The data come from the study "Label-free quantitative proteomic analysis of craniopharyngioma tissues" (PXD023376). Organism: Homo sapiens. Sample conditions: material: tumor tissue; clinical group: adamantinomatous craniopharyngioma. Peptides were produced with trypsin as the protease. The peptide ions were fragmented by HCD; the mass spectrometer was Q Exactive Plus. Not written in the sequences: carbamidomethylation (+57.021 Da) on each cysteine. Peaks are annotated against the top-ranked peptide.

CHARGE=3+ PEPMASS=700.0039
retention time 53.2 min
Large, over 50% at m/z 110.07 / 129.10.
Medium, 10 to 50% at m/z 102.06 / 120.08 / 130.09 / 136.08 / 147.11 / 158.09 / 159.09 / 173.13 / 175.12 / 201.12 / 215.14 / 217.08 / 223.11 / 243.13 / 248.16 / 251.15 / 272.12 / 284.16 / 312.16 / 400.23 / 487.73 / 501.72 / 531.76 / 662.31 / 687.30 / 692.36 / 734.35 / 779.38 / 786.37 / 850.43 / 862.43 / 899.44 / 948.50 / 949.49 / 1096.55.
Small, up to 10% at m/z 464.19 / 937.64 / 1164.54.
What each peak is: 102.06 -> immonium E, 110.07 -> immonium H, 120.08 -> immonium F, 136.08 -> immonium Y, 158.09 -> y1-NH3, 159.09 -> immonium W, 175.12 -> y1, 215.14 -> int TI, 243.13 -> int IE, 501.72 -> b8++, 692.36 -> y6, 779.38 -> y7, 850.43 -> y8, 899.44 -> y15++, 949.49 -> y9, 1096.55 -> y10
Ranked matches:
#1 KDGWSQYHFVASSSTIER - 0.90
Modified residues: none
Calculated mass: 2096.9916 Da
Precursor error: -0.8 ppm
Intensity explained: 53%
Cleavages seen: 7 of 17
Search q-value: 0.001
Residues the ladder does not order: K1-G3, W4-H8, S13-E17